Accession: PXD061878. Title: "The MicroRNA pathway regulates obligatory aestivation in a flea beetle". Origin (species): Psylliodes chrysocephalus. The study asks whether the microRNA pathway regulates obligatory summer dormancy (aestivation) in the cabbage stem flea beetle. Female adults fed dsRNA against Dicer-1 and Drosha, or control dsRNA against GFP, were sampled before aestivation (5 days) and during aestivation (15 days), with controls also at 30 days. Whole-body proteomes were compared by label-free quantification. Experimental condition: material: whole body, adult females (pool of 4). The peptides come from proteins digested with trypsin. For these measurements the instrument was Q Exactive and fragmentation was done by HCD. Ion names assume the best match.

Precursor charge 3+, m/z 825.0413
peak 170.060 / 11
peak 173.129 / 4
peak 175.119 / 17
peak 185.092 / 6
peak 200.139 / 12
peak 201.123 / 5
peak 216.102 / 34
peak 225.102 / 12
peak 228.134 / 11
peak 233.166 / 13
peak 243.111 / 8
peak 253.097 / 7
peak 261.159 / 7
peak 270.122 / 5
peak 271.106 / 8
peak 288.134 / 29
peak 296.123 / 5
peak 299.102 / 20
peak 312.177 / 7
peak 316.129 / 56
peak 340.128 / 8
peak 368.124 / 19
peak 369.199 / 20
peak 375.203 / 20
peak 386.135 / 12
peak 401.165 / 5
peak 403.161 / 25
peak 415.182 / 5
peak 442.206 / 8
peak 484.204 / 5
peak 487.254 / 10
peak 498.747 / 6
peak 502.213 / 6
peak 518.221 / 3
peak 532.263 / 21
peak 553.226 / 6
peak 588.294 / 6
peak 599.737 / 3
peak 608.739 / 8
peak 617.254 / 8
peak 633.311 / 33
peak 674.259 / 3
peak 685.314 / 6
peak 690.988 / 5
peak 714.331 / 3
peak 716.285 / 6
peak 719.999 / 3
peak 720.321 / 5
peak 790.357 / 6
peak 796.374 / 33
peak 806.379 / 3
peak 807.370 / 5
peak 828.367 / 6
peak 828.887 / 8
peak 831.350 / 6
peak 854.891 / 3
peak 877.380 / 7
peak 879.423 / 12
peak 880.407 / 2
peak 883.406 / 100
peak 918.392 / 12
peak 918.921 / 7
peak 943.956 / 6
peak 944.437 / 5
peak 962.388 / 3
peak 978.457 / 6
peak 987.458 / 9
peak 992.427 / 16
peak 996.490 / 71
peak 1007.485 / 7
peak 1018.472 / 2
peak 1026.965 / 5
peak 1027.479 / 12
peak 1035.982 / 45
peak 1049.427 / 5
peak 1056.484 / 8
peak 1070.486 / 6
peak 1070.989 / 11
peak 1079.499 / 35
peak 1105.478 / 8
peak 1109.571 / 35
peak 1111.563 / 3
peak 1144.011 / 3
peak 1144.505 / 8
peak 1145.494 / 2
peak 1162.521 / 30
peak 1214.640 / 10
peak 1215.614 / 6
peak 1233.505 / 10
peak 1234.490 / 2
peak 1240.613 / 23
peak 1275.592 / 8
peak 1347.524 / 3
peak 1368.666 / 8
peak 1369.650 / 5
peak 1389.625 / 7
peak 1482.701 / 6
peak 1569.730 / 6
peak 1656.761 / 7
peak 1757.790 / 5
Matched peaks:
| m/z | ion |
|---|---|
| 175.119 | y1 +R |
| 312.177 | y2 +H |
| 369.199 | y3 +G |
| 532.263 | y4 +Y |
| 633.311 | y5 +T |
| 796.374 | y6 +Y |
| 883.406 | y7 +S |
| 442.206 | y7^2+ |
| 996.490 | y8 +L |
| 498.747 | y8^2+ |
| 1109.571 | y9 +L |
| 1240.613 | y10 +M |
| 1368.666 | y11 +Q |
| 1482.701 | y12 +N |
| 1569.730 | y13 +S |
| 1656.761 | y14 +S |
| 828.887 | y14^2+ |
| 879.423 | y15^2+ +T |
| 987.458 | y17^2+ +SE |
| 1035.982 | y18^2+ +P |
| 690.988 | y18^3+ |
| 1079.499 | y19^2+ +S |
| 719.999 | y19^3+ |
| 1144.011 | y20^2+ +E |
| 316.129 | b2 +WE |
| 403.161 | b3 +S |
| 716.285 | b6 +PSE |
| 1233.505 | b11 |
| 978.457 | y17-H2O^2+ |
| 1026.965 | y18-H2O^2+ |
| 1027.479 | y18-NH3^2+ |
| 1070.486 | y19-H2O^2+ |
| 1070.989 | y19-NH3^2+ |
| 1347.524 | b12-NH3 |
| 288.134 | a2 |
| 173.129 | int. LS-CO |
| 185.092 | int. SP |
| 201.123 | int. LS |
| 243.111 | int. NQ |
| 401.165 | int. ESPS |
| 415.182 | int. PSET |
| 502.213 | int. PSETS |
Top candidate: WESPSETSSNQMLLSYTYGHR (confidence 99%)
Explained intensity: 61% | Bonds covered: 19 of 20 | Protein: C-type lectin domain-containing protein (PSYICH_LOCUS7228, A0A9P0CVH3) | Protein's organism: Psylliodes chrysocephalus | Neutral mass: 2472.102 Da | Stretches of unproven order: S5-E6